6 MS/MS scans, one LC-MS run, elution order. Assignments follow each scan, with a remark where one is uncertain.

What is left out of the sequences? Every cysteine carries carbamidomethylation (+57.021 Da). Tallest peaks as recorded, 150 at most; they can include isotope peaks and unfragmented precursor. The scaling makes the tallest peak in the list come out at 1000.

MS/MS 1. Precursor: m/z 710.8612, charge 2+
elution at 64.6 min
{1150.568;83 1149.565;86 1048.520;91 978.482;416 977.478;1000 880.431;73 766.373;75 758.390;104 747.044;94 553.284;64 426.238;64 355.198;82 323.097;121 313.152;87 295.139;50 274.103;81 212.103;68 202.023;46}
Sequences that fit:
  TGLTAPNGGVYTNR	0.90
PTMs: none
Formula: C60H97N19O21
Bonds covered: 5 of 13
Annotated peaks: 766.37 -> y7, 880.43 -> y8, 977.48 -> y9, 1048.52 -> y10, 1149.57 -> y11, 355.20 -> b4-H2O, 426.24 -> b5-H2O, 212.10 -> internal PN, 978.48 -> y9 M+1, 1150.57 -> y11 M+1

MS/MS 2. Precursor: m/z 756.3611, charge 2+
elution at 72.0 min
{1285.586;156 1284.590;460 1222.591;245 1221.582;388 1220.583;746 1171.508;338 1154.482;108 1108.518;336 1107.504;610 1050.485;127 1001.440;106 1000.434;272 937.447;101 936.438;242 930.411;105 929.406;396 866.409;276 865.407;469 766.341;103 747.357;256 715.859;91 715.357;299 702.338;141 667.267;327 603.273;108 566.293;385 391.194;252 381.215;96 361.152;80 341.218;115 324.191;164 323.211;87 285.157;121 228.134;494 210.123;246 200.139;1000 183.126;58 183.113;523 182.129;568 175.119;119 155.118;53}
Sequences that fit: no peptide assigned

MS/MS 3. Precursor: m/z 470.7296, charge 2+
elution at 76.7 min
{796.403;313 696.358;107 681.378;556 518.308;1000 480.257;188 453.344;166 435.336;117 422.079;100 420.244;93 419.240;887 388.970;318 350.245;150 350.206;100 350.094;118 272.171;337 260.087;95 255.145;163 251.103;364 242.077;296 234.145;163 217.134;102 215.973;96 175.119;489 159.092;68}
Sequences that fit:
  GSDYVFPR	0.99
PTMs: none
Formula: C43H61N11O13
Bonds covered: 6 of 7
Annotated peaks: 175.12 -> y1, 272.17 -> y2, 419.24 -> y3, 518.31 -> y4, 681.38 -> y5, 796.40 -> y6, 260.09 -> b3, 255.15 -> y2-NH3, 242.08 -> b3-H2O, 420.24 -> y3 M+1

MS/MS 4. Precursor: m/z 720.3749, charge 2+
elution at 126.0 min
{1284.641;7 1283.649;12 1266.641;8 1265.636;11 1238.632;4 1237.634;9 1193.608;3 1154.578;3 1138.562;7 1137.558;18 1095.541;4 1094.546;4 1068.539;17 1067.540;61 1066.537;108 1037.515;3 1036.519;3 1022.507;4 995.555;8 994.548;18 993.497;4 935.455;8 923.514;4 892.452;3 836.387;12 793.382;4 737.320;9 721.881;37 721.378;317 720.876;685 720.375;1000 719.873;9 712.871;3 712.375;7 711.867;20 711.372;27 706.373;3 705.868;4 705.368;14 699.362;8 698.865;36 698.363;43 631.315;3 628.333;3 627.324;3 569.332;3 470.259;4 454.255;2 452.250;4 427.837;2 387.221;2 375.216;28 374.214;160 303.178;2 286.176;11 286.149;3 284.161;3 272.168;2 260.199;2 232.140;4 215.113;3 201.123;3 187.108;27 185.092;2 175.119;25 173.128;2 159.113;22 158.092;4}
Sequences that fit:
  SVVTTVVTAADAAGR with a sodium ion in place of a proton (+21.982 Da); the site is not settled	0.90
Annotated peaks: 175.12 -> y1, 232.14 -> y2, 303.18 -> y3, 374.21 -> y4, 1154.58 -> y12, 627.32 -> y13^2+, 187.11 -> b2, 286.18 -> b3, 387.22 -> b4, 1066.54 -> b11, 1265.64 -> b14, 158.09 -> y1-NH3, 215.11 -> y2-NH3, 286.15 -> y3-NH3, 737.32 -> y8-NH3, 836.39 -> y9-NH3, 935.46 -> y10-NH3, 470.26 -> b5-H2O, 569.33 -> b6-H2O, 159.11 -> a2, 1237.63 -> a14, 711.37 -> p-H2O^2+, 720.38 -> p^2+, 173.13 -> internal VT-CO, 201.12 -> internal VT, 375.22 -> y4 M+1, 720.88 -> p^2+ M+1, 721.38 -> p^2+ M+2, 721.88 -> p^2+ M+3, 1067.54 -> b11 M+1, 1068.54 -> b11 M+2, 1238.63 -> a14 M+1, 1266.64 -> b14 M+1

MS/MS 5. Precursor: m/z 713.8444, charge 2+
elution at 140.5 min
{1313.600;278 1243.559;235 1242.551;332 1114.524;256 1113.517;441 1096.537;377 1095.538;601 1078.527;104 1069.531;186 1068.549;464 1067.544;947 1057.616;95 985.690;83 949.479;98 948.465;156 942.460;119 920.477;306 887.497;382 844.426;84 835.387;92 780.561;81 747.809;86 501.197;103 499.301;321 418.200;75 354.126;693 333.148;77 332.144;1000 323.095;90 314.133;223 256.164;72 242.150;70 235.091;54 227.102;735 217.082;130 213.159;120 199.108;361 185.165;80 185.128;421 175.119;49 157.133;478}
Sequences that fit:
  LAEGNSIQLFPES + a sodium ion in place of a proton (+21.982 Da) (site open)	0.90
Annotated peaks: 235.09 -> y2, 332.14 -> y3, 920.48 -> y8, 1242.55 -> y11, 1313.60 -> y12, 185.13 -> b2, 835.39 -> b8, 948.47 -> b9, 1095.54 -> b10, 217.08 -> y2-H2O, 314.13 -> y3-H2O, 1078.53 -> b10-NH3, 157.13 -> a2, 1067.54 -> a10, 199.11 -> internal PE-CO, 227.10 -> internal PE, 242.15 -> internal IQ, 323.10 -> internal E[+21.9819]GN, 333.15 -> y3 M+1, 1068.55 -> a10 M+1, 1096.54 -> b10 M+1, 1243.56 -> y11 M+1

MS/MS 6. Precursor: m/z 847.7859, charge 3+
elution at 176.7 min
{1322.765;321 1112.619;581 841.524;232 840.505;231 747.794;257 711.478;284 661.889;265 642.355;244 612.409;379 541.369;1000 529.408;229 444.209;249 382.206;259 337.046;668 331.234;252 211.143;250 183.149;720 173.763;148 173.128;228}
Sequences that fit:
  SLGGEVVGEDYLPLGNTEVAPIIAK	0.90
PTMs: none
Formula: C114H185N27O38
Bonds covered: 9 of 24
Annotated peaks: 331.23 -> y3, 541.37 -> y5, 612.41 -> y6, 711.48 -> y7, 840.51 -> y8, 1112.62 -> y11, 1322.77 -> y13, 661.89 -> y13^2+, 444.21 -> b5, 642.36 -> b7, 173.13 -> a2, 183.15 -> internal LP-CO, 211.14 -> internal LP, 382.21 -> internal PLGN

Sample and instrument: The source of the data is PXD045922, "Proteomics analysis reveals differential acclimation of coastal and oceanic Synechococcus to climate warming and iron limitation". Sample conditions: organism: Synechococcus sp; material: cells; medium: Aquil synthetic seawater. Peptides were generated by digestion with trypsin. Instrument | Q Exactive.